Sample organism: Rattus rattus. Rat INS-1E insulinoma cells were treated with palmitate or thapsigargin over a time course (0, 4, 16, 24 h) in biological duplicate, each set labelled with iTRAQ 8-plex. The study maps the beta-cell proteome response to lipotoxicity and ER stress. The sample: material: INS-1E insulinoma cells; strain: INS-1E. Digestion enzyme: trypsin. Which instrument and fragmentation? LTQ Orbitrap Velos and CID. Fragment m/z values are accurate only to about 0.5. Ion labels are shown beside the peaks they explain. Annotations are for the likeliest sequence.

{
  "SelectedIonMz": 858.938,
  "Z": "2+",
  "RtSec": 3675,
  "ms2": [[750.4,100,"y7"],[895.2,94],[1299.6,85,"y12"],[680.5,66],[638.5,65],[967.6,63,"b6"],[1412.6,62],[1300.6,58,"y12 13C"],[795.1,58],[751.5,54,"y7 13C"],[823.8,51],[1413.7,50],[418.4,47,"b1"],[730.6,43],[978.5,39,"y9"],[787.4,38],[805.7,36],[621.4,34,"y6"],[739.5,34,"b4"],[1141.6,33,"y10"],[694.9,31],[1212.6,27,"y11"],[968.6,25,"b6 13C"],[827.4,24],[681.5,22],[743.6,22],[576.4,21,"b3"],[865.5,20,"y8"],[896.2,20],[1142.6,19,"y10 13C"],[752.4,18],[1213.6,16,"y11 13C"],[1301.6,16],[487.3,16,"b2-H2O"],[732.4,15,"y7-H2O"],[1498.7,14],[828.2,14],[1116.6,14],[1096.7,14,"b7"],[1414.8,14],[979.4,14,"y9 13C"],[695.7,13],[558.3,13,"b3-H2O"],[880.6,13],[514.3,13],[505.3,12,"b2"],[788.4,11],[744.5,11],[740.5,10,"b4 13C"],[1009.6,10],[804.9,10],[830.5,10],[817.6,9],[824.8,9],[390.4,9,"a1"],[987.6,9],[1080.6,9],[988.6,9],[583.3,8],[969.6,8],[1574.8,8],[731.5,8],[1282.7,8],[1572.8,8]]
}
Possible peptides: {"(+304.21)-LSAYLDESGSQSR": 0.99}
Modified residues: an iTRAQ 8-plex tag on the N-terminus
Molecular formula: C65[13C]7H117N20[15N]O27
Matched intensity: 45%
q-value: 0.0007
Neutral mass: 1715.861 Da